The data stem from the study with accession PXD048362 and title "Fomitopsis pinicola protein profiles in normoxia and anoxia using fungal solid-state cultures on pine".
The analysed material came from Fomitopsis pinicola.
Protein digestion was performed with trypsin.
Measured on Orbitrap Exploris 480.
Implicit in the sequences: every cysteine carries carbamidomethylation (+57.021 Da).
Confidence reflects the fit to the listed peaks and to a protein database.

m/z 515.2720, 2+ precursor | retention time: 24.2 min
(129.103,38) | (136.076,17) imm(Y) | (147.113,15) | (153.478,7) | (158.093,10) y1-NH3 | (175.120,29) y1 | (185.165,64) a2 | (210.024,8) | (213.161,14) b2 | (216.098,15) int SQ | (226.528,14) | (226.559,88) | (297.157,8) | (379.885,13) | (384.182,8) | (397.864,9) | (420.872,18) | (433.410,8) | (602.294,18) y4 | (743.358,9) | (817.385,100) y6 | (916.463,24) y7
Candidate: IVSQYYTR
Match probability: 0.98
Molecular formula: C47H72N12O14; Error: +0.3 ppm; Bonds covered: 4 of 7; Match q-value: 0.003; Protein match: 26S proteasome non-ATPase regulatory subunit 12 (DAEQUDRAFT_659347, A0A165UL95); Precursor neutral mass: 1028.529 Da; Stretches of unproven order: S3-Q4, Y5-T7